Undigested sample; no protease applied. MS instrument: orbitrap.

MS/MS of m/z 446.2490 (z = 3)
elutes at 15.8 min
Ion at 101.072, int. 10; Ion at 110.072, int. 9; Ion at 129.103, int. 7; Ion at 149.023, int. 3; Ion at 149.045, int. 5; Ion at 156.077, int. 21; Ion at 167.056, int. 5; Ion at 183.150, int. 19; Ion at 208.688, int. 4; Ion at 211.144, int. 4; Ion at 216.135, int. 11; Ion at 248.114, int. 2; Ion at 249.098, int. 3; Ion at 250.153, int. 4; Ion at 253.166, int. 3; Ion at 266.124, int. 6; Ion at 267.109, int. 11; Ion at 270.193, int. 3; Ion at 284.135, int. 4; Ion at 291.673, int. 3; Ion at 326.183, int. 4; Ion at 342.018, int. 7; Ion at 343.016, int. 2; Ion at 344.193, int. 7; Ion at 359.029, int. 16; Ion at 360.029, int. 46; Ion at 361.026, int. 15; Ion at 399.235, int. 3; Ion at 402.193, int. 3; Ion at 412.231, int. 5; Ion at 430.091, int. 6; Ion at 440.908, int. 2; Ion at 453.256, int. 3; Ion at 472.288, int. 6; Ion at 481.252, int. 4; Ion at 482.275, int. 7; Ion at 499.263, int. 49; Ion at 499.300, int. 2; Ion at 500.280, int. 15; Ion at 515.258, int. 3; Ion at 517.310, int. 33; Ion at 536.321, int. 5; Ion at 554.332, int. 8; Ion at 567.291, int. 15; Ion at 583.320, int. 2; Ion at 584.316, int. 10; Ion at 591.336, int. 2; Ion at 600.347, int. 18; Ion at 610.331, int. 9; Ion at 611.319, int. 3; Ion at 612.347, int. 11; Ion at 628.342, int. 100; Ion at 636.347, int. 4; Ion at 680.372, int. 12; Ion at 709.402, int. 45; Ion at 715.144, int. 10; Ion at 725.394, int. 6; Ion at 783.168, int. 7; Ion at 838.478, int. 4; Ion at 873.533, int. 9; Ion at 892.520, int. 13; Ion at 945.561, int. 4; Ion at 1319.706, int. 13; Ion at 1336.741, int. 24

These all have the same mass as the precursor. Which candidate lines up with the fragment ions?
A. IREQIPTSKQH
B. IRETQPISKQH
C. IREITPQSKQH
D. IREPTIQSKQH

Pick B, IRETQPISKQH.

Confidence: secure, 99%
Interpreted peaks: imm Q (101.072), imm H (110.072), y1 (156.077), int(PI-28) (183.150), int(PI) (211.144), int(SK) (216.135), b2-17 (253.166), y2-18 (266.124), y2-17 (267.109), b2 (270.193), y2 (284.135), int(SKQ-18) (326.183), int(SKQ) (344.193), b3 (399.235), y3 (412.231), a4 (472.288), y4-18 (481.252), b4-18 (482.275), y4 (499.263), b4 (500.280), int(RETQ) (515.258), int(PISKQ) (554.332), b10(2+) (591.336), a5 (600.347), b5-18 (610.331), b5-17 (611.319), y5 (612.347), b5 (628.342), y6 (709.402), b6 (725.394), b7 (838.478), p (1336.741)